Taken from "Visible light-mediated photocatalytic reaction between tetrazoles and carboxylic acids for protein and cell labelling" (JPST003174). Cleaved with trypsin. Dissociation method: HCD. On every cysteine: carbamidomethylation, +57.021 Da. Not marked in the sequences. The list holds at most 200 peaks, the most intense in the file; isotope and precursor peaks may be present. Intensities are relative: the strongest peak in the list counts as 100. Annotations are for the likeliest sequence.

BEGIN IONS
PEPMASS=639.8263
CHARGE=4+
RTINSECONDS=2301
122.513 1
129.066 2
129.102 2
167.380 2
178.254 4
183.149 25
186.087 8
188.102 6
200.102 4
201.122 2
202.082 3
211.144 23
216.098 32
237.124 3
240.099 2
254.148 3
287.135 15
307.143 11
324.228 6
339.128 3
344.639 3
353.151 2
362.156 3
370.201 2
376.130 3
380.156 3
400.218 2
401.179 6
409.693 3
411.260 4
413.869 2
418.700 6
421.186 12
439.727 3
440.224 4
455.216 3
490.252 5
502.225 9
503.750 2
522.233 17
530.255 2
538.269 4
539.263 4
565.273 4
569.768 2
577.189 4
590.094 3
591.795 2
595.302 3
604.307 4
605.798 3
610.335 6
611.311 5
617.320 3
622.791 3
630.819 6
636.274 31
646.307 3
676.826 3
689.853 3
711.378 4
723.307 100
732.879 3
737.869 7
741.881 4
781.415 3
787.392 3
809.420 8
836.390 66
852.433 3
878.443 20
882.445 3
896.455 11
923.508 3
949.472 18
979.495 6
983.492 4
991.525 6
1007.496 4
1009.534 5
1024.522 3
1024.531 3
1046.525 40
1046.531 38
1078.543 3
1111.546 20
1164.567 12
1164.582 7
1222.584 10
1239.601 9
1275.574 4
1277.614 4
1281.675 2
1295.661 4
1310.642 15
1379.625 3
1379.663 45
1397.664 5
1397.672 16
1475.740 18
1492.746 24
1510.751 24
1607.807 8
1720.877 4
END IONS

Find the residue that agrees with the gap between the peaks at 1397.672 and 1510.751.
The match is leucine or isoleucine (L/I): gap 113.079, residue mass 113.084.

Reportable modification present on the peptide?
Negative.

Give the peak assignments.
y2 +CK = 307.143; y3 +N = 421.186; y4 +T = 522.233; y5 +N = 636.274; y6 +S = 723.307; y6(2+) = 362.156; y7 +L = 836.390; y7(2+) = 418.700; y8 +L = 949.472; y9 +P = 1046.531; y14(2+) = 787.392; y17(2+) +DRL = 979.495; y19(2+) +TP = 1078.543; b2 +TN = 216.098; b3 +A = 287.135; b4 +N = 401.179; b5 +T = 502.225; b9 = 983.492; b10 +Q = 1111.546; b11 +Q = 1239.601; b12 +A = 1310.642; b13 +S = 1397.672; b14 +L = 1510.751; b15 +P = 1607.807; b16 +L = 1720.877; y1-H2O = 129.102; y6-H2O(2+) = 353.151; y7-H2O(2+) = 409.693; b11-NH3 = 1222.584; b13-H2O = 1379.663; b14-H2O = 1492.746; b16-NH3(2+) = 852.433; a2 = 188.102; int. LP-CO = 183.149; int. NA = 186.087; int. QA = 200.102; int. SL = 201.122; int. SN = 202.082; int. LP = 211.144; int. LPL = 324.228; int. TNC = 376.130; int. QASL = 400.218; int. SLPL = 411.260

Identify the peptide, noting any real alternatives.
TNANTPDRLQQASLPLLSNTNCK [99%]

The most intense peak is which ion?
The ion y6 accounts for m/z 723.307: the last 6 residues (SNTNCK), charge 1+.

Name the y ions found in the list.
y2, y3, y4, y5, y6, y7, y8, y9, y14, y17 and y19.

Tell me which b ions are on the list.
b2, b3, b4, b5, b9, b10, b11, b12, b13, b14, b15 and b16.